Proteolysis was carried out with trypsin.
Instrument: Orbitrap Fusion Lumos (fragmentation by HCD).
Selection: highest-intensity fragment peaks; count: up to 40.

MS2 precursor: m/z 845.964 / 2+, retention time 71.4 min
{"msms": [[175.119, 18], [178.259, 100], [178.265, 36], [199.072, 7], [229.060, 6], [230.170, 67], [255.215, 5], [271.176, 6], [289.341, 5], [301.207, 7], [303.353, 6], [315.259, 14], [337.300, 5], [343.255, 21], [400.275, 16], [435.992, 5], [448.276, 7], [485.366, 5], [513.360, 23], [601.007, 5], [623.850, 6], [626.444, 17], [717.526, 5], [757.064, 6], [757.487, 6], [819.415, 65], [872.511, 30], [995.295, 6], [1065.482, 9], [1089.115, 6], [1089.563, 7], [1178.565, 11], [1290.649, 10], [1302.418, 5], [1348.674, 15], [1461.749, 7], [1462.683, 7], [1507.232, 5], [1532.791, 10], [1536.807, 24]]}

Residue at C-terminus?
Arginine, symbol R.

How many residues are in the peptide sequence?
Its length is 13 residues.

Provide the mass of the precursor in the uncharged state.
1689.913 Da, obtained as 2 × (m/z − 1.00728).

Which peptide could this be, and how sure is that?
[TMT6plex]-LGLIMDGC[Carbamidomethyl]NSLLR 99%

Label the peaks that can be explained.
y1 = 175.119, whole tag = 230.170, y2-NH3 = 271.176, a1 = 315.259, b1 = 343.255, b2 = 400.275, a3 = 485.366, b3 = 513.360, b4 = 626.444, b5 = 757.487, y7 = 819.415, b6 = 872.511, y9 = 1065.482, b8 = 1089.563, y10 = 1178.565, b10 = 1290.649, y12 = 1348.674